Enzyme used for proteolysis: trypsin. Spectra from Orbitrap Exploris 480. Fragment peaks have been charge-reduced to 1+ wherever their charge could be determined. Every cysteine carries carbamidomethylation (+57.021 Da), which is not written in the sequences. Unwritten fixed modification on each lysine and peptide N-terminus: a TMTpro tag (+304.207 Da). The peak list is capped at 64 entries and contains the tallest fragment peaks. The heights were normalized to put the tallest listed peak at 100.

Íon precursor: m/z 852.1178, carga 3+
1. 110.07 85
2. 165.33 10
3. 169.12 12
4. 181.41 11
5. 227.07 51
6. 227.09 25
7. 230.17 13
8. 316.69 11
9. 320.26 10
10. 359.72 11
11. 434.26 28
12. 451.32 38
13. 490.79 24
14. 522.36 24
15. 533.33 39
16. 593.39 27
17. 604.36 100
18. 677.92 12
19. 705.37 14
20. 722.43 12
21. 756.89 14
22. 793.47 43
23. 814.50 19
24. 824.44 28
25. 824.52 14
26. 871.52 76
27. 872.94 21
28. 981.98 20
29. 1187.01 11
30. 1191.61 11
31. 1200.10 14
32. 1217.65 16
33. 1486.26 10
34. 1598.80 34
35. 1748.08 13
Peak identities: y1 451.32, y2 522.36, y3 593.39, y4 722.43, y5 793.47, b1 434.26, b2 533.33, b3 604.36, b5 814.50, b6 871.52, b14 1598.80, imm. H 110.07
Putative peptide: EVAPIGHGGTSSNSYAEAAK
Confidence: very strong, 99%
Competing matches: none found
Precursor error: -0.2 ppm | Intensity explained: 58% | Cleavages seen: 11 of 19